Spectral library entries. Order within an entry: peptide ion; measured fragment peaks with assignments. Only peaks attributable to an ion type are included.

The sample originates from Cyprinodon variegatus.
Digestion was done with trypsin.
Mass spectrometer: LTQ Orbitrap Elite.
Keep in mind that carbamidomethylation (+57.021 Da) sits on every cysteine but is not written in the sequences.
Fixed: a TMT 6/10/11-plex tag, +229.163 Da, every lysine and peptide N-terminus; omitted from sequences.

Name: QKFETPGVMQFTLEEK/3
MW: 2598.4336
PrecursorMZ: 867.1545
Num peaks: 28
120.081 10 F immonium
155.082 7 internal-PG
230.170 60 tag ion
254.150 10 internal-PGV
260.106 7 internal-MQ
358.230 7 b1
376.276 26 y1
505.318 20 y2
616.350 6 y3-H2O
634.362 23 y3
715.486 7 b2
747.443 21 y4
802.943 5 b10++
830.479 8 y5-H2O
834.560 9 a3
848.492 18 y5
963.596 18 a4
977.543 11 y6-H2O
991.595 48 b4
995.555 12 y6
1092.643 53 b5
1218.724 10 a7
1246.707 100 b7
1254.651 5 y8
1317.786 44 a8
1345.781 46 b8
1448.822 7 a9
1476.826 13 b9
ID confidence: secure, 99%

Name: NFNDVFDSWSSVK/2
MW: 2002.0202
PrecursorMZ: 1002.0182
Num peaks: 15
159.091 14 W immonium
230.170 100 tag ion
316.218 20 a1
344.213 45 b1
376.276 37 y1
463.286 12 a2
475.343 16 y2
491.281 10 b2
562.376 17 y3
605.323 17 b3
649.405 19 y4
720.351 79 b4
819.418 26 b5
966.481 10 b6
1081.506 30 b7
ID confidence: secure, 99%

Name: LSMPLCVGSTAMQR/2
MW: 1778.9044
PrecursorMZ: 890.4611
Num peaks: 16
133.043 13 C(cam) immonium
175.119 32 y1
230.170 100 tag ion
303.177 9 y2
315.260 30 a1
343.255 38 b1
371.175 36 internal-PLC
402.292 13 a2
430.287 60 b2
505.256 10 y4
533.330 24 a3
561.327 37 b3
750.354 13 y7
771.462 15 b5
931.488 12 b6
1219.597 44 y11
ID confidence: secure, 99%

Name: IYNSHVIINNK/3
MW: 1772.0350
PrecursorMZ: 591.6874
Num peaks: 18
110.071 100 H immonium
230.170 47 tag ion
315.259 5 a1
343.255 13 b1
376.275 13 y1
490.318 14 y2
506.318 17 b2
587.337 6 y3-NH3
604.361 29 y3
620.360 46 b3
679.397 32 a4
689.383 19 b4-H2O
707.392 93 b4
717.445 19 y4
816.454 65 a5
826.437 8 b5-H2O
830.529 13 y5
844.454 26 b5
ID confidence: secure, 99%

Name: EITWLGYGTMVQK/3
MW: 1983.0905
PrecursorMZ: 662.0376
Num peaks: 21
104.053 14 M immonium
136.076 93 Y immonium
159.092 30 W immonium
193.097 16 internal-GY-CO
221.093 13 internal-GY
230.171 58 tag ion
359.212 37 b1
376.276 51 y1
444.302 17 a2
472.297 36 b2
487.309 22 y2-NH3
504.335 76 y2
555.334 27 b3-H2O
573.344 100 b3
603.402 65 y3
731.426 29 a4
734.441 22 y4
759.424 81 b4
872.506 19 b5
892.513 12 y6
929.530 59 b6
ID confidence: secure, 99%